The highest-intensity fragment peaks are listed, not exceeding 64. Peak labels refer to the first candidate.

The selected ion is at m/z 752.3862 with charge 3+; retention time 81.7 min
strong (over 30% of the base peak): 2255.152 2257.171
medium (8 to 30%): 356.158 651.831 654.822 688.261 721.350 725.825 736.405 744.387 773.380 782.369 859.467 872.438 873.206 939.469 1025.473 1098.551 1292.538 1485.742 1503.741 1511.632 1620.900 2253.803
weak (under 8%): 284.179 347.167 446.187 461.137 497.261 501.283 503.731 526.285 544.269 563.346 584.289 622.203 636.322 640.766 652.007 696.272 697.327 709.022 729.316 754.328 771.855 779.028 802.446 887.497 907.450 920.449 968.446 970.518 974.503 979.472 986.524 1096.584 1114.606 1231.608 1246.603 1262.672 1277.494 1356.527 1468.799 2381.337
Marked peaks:
ion	m/z
y6	782.369
y9	1098.551
b7	773.380
b8	872.438
b16++	859.467
y8-H2O++	497.261
b3-NH3	356.158
precursor	2255.152
Proposed peptide: SREDLTAVVSVSTKFPAYER
Match probability: 90%
Theoretical neutral mass: 2254.1594 Da; Protein: Tight junction protein 2 (TJP2, Q9UDY2); Species: Homo sapiens; Stretches of unproven order: S1-A7, V9-V11, S12-K14, F15-P16, A17-R20

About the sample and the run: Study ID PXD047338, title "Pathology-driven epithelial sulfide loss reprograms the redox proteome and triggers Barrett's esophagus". The origin of the sample is Homo sapiens. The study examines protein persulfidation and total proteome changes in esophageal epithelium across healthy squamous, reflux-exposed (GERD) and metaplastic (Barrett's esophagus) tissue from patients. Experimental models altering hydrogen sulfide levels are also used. The sample: material: esophageal biopsy. Cleaved with trypsin. The experiment used timsTOF Pro 2 as its mass spectrometer.